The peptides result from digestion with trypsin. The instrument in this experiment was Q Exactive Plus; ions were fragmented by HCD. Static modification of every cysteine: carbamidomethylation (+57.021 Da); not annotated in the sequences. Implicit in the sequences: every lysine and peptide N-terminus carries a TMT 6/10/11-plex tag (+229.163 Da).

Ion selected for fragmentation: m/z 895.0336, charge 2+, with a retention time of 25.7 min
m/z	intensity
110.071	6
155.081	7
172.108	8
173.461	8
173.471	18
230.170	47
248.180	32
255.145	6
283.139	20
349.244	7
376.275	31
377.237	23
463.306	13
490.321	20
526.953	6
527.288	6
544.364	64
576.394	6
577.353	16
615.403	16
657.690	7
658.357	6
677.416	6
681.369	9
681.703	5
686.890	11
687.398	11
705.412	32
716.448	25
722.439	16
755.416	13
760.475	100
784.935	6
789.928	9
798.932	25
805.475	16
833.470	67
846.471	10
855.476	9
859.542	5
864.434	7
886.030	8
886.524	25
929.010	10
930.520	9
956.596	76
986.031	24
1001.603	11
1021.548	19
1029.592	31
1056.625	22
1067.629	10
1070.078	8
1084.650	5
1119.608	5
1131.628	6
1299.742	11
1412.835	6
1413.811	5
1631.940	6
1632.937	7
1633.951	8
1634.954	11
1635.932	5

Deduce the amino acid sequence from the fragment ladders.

The precursor at m/z 895.0336, charge 2+, has a neutral mass of 1788.053 Da.

y series (read from the C-terminus; start 19.018, water plus a proton):
y1 376.275: +357.257 = K(+229.16)
y2 463.306: +87.031 = S
y3 576.394: +113.088 = L/I
y5 760.475: +184.081 = a mass that would fit P + S
y6 859.542: +99.067 = V
y7 956.596: +97.054 = P
y8 1084.650: +128.054 = Q
y10 1299.742: +215.092 = a mass that would fit N + T, or Q + S
y11 1412.835: +113.093 = L/I
Interval from the last y ion to the full peptide (MH+): 376.22 = F with the terminal +229.16

b series, read from the N-terminus, starting from a proton (1.007):
b1 377.237: +376.230 = F with the terminal +229.16
b2 490.321: +113.084 = L/I
b3 577.353: +87.032 = S
b4 705.412: +128.059 = Q
b5 833.470: +128.058 = Q
b6 930.520: +97.050 = P
b7 1029.592: +99.072 = V

From these steps alone: FLSQQPV<184.081>LSK. L stands for leucine or isoleucine, which have the same mass.

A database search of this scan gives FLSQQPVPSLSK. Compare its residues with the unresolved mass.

PS weighs 184.085, for the gap of 184.081.
Total: 1788.055 Da calculated, 1788.053 Da from the precursor.

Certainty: 99%
Marked peaks:
tag ion	230.170
a1	349.244
y1	376.275
b1	377.237
y2	463.306
b2	490.321
y3	576.394
b3	577.353
a4	677.416
b4-18	687.398
b4	705.412
y5	760.475
a5	805.475
b5	833.470
y6	859.542
precursor-18(2+)	886.030
precursor-17(2+)	886.524
b6	930.520
y7	956.596
b7	1029.592
y8-17	1067.629
y8	1084.650
y10	1299.742
y11	1412.835